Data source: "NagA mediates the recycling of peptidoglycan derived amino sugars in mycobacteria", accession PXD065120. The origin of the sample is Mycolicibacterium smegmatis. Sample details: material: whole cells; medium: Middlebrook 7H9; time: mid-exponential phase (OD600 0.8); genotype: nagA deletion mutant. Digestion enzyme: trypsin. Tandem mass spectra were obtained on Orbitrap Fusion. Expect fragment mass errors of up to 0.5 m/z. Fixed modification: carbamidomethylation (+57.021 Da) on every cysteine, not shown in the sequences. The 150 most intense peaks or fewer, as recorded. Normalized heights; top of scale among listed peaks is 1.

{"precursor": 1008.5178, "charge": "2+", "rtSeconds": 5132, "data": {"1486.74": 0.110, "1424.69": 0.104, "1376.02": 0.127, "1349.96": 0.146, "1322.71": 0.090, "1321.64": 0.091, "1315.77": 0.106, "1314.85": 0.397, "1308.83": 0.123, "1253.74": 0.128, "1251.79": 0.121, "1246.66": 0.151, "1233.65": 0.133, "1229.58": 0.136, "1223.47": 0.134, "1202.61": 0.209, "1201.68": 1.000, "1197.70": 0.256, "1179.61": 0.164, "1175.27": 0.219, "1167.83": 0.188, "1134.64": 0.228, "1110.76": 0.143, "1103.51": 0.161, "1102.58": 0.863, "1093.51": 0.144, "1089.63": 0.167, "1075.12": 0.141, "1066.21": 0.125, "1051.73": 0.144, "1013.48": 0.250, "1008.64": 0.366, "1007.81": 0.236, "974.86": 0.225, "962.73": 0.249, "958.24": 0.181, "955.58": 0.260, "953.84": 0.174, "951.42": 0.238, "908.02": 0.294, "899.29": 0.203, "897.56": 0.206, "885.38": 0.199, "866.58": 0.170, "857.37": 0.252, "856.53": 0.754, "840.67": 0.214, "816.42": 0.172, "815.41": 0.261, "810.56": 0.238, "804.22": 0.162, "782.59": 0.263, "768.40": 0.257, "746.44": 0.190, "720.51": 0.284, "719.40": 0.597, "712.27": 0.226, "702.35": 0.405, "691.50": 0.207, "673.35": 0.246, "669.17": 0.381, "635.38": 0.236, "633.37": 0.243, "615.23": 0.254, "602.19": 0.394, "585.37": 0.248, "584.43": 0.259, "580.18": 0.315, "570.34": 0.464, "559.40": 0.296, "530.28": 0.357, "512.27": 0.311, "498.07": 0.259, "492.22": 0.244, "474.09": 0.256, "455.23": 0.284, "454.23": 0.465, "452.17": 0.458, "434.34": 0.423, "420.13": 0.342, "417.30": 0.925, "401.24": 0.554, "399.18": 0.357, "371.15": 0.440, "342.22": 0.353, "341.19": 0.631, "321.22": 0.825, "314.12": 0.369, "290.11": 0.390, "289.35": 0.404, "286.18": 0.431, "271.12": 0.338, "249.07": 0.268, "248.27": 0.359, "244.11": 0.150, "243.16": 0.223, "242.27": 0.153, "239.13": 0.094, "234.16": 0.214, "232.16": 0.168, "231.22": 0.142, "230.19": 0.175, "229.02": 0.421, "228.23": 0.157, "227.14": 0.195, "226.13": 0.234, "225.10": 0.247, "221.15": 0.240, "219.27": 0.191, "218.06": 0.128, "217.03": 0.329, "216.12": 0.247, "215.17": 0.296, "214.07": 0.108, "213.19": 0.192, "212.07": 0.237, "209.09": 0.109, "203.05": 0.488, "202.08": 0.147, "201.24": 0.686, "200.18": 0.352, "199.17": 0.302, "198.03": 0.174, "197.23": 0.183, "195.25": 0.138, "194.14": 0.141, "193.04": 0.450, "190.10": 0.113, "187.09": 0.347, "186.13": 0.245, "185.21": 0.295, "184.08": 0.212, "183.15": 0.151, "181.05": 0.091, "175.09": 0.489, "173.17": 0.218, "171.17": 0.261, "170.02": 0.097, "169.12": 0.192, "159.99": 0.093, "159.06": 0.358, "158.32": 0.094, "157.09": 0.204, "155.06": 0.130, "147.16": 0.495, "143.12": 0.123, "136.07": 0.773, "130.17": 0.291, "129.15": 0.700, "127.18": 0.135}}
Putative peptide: SDVDLGDIVFVHGEVISSK, probability 0.99
PTMs: none
Molecular formula: C89H142N22O31
Bonds covered: 13 of 18
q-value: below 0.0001
What each peak is:
y1: 147.16
y2: 234.16
y3: 321.22
y4: 434.34
y7: 719.40
y8: 856.53
y9: 955.58
y10: 1102.58
y11: 1201.68
y12: 1314.85
y14: 1486.74
b2: 203.05
b4: 417.30
b5: 530.28
b7: 702.35
b8: 815.41
y1-H2O: 129.15
b4-H2O: 399.18
b5-H2O: 512.27
a2: 175.09
a6: 559.40
y7 M+1: 720.51
b8 M+1: 816.42
y8 M+1: 857.37
y10 M+1: 1103.51
y11 M+1: 1202.61
y12 M+1: 1315.77